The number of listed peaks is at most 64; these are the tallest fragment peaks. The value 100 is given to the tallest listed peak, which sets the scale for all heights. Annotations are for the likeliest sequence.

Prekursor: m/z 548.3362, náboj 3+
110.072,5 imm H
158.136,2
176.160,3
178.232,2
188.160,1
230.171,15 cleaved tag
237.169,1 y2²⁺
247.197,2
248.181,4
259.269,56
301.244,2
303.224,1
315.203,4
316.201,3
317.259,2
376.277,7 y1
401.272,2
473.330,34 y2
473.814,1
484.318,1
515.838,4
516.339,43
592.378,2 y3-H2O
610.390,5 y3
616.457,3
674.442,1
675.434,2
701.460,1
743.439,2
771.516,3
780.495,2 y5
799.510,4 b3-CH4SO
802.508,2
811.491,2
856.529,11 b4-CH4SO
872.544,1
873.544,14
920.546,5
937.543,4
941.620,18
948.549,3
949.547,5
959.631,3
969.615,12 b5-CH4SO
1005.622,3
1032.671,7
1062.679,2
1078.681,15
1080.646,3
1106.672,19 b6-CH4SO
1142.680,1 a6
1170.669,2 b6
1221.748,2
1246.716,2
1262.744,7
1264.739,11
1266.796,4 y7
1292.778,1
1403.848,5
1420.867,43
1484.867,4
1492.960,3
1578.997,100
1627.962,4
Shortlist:
* [TMT6plex]-M[Oxidation]K[TMT6plex]EGIHPK[TMT6plex] (highly likely, 90%)
PTMs: a TMT 6/10/11-plex tag on the N-terminus, oxidation on M1, a TMT 6/10/11-plex tag on K2 and a TMT 6/10/11-plex tag on K8
Theoretical neutral mass: 1641.9845 Da
Error: +1.4 ppm
Explained intensity: 23%
Backbone bonds with an ion: 5 of 7
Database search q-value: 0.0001

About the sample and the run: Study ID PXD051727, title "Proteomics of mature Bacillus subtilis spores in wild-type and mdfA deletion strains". Sample origin: Bacillus subtilis PY79. Recorded for this sample: strain: PY79; material: mature spores; extract: high pH reversed-phase peptide fraction; fraction: 5. Digestion was done with trypsin. Run on Orbitrap Fusion.